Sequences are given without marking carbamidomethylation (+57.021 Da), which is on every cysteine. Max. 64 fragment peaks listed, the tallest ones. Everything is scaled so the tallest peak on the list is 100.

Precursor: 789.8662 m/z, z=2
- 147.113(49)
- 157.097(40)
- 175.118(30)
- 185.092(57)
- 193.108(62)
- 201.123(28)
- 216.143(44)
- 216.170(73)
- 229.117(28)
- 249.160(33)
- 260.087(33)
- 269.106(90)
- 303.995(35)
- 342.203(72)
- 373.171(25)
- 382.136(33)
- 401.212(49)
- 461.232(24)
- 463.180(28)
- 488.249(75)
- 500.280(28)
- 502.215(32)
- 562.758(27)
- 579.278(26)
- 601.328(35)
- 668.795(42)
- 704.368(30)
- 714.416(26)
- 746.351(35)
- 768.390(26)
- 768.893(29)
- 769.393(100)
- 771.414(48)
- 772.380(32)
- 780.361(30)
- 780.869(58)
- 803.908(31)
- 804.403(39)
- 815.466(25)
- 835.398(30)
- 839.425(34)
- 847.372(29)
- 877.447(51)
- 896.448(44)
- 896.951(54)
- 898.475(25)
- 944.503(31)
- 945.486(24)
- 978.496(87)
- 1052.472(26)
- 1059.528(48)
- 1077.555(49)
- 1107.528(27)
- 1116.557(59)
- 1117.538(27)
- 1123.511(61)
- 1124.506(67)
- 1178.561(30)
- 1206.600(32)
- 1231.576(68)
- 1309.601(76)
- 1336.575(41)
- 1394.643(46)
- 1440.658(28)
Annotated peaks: y1+ +R 175.118, y3+ +PE 401.212, y4+ +S 488.249, y5+ +L 601.328, y6+ +L 714.416, y7+ +T 815.466, y8+ +E 944.503, y9+ +D 1059.528, y10+ +G 1116.557, y11+ +D 1231.576, y12+ +Y 1394.643, y13++ +P 746.351, b2+ +SP 185.092, b4+ +YD 463.180, a2+ 157.097, precursor-H2O++ 780.869
Top hit: SPYDGDETLLSPER
Estimated confidence: confident, 99%
Precursor mass error: -2.0 ppm; Matched intensity: 26%; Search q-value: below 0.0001; From protein: Queuine tRNA-ribosyltransferase catalytic subunit 1 (QTRT1, F1MCU6); Residues: 129-142; Protein's organism: Bos taurus; Stretches of unproven order: P12-E13

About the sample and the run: The biological material was derived from Bos taurus. Sample details: material: testes parenchyma. The digest was prepared with trypsin. Mass spectrometer Q Exactive, fragmentation HCD.